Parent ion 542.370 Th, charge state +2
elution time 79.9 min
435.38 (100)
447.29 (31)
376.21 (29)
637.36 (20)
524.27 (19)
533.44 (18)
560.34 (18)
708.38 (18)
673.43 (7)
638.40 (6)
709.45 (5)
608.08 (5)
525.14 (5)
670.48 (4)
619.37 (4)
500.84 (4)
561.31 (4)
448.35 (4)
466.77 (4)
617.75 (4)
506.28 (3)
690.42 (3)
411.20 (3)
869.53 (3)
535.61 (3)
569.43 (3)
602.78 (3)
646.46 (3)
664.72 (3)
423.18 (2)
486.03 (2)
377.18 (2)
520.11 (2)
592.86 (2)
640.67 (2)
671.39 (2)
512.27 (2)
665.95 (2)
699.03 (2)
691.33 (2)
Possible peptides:
- LTPVLLAK[TMT6plex] (confidence 99%)
PTMs: a TMT 6/10/11-plex tag on K8
Intensity explained: 85%
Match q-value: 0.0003
Protein: Dynactin subunit 2 (DCTN2, Q13561)
Location: 133-140
Taxon: Homo sapiens
Measured neutral mass: 1082.725 Da
Stretches of unproven order: L1-T2, P3-V4
Fragment ions: 376.21: y1, 377.18: y1 isotope, 411.20: b4, 435.38: y6^2+, 447.29: y2, 448.35: y2 isotope, 506.28: b5-18, 524.27: b5, 525.14: b5 isotope, 533.44: precursor-18^2+, 560.34: y3, 561.31: y3 isotope, 619.37: b6-18, 637.36: b6, 638.40: b6 isotope, 673.43: y4, 690.42: b7-18, 708.38: b7, 709.45: b7 isotope, 869.53: y6

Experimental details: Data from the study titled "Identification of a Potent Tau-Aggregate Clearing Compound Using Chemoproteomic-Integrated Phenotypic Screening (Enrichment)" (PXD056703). Source species: Homo sapiens. Digestion: trypsin. Acquisition: CID on Orbitrap Fusion Lumos. The fragment scans are low resolution (about ±0.5 m/z).